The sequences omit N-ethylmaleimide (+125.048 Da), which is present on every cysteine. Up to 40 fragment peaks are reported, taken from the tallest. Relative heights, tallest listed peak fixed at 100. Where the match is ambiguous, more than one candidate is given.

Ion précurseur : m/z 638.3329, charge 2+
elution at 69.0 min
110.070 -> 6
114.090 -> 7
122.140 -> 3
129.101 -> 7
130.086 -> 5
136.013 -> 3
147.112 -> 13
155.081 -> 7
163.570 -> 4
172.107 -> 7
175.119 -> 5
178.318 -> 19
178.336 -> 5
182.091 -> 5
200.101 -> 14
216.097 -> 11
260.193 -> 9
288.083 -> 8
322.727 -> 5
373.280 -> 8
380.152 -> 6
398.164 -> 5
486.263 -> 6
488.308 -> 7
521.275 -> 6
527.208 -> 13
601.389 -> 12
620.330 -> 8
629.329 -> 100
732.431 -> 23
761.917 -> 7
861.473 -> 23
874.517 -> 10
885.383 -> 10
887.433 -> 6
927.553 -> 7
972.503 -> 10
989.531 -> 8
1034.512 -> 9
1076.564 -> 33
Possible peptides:
1. QASQEMLDLLK [secure]
Modified residues: none | Calculated monoisotopic mass: 1274.6540 Da | Precursor error: -2.2 ppm | Explained intensity: 71% | Precursor neutral mass: 1274.651 Da | Residues the ladder does not order: Q1-A2
Annotated peaks: 147.112 = y1, 260.193 = y2, 373.280 = y3, 488.308 = y4, 601.389 = y5, 732.431 = y6, 861.473 = y7, 989.531 = y8, 1076.564 = y9, 200.101 = b2, 129.101 = y1-18, 130.086 = y1-17, 972.503 = y8-17, 486.263 = y8-18(2+), 182.091 = b2-18, 398.164 = b4-17, 527.208 = b5-17, 885.383 = b8-18, 172.107 = a2, 629.329 = parent-18(2+), 216.097 = int(SQ)

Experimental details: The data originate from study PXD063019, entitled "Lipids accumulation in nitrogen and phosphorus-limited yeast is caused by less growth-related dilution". Species in the dataset: Yarrowia lipolytica and Rhodotorula toruloides. Experimental condition: strain: IFO0880; material: cells; method: label-free data-dependent acquisition, Orbitrap Fusion Lumos. enzyme=trypsin. Precursor fragmentation: HCD.